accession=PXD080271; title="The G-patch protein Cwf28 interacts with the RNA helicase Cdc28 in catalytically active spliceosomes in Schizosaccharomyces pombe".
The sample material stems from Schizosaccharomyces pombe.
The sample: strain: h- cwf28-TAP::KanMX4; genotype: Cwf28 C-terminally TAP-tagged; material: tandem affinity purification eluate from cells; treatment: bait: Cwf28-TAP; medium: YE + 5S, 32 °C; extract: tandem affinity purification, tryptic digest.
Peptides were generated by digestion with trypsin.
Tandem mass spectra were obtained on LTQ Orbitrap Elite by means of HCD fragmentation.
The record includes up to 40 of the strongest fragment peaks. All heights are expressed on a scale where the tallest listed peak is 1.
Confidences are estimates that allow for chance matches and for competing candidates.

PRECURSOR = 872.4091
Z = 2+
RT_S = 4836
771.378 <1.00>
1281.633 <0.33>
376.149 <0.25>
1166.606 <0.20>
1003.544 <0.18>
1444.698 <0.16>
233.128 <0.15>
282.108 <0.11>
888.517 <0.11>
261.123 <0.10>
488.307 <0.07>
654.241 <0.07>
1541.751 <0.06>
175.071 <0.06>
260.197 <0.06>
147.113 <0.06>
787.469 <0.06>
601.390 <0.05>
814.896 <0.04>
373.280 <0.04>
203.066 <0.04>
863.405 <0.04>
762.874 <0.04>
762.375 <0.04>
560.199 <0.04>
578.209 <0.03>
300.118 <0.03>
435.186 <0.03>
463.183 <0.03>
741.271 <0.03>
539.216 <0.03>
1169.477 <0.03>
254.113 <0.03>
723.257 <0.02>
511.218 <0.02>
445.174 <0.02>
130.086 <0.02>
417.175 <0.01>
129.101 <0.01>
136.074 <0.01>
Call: DSPYDYDTWLDLLK (prob. 99%)
PTMs: none; Calculated mass: 1742.8039 Da; Mass error: -0.2 ppm; Share of listed intensity explained: 98%; Bond coverage: 13 of 13; Protein: Pre-mRNA-splicing factor cwf4 (cwf4, P87312); Location: 314-327; Observed mass: 1742.804 Da
Ion assignments: 147.113 = y1 +K; 260.197 = y2 +L; 373.280 = y3 +L; 488.307 = y4 +D; 601.390 = y5 +L; 787.469 = y6 +W; 888.517 = y7 +T; 1003.544 = y8 +D; 1166.606 = y9 +Y; 1281.633 = y10 +D; 1444.698 = y11 +Y; 1541.751 = y12 +P; 771.378 = y12^2; 814.896 = y13^2 +S; 203.066 = b2 +DS; 300.118 = b3 +P; 463.183 = b4 +Y; 578.209 = b5 +D; 741.271 = b6 +Y; 129.101 = y1-18; 130.086 = y1-17; 762.375 = y12-18^2; 282.108 = b3-18; 445.174 = b4-18; 560.199 = b5-18; 723.257 = b6-18; 175.071 = a2; 435.186 = a4; 863.405 = p-18^2; 233.128 = int PY-28; 261.123 = int PY; 376.149 = int PYD; 539.216 = int PYDY; 654.241 = int PYDYD; 136.074 = immonium Y; 762.874 = y12-18^2 M+1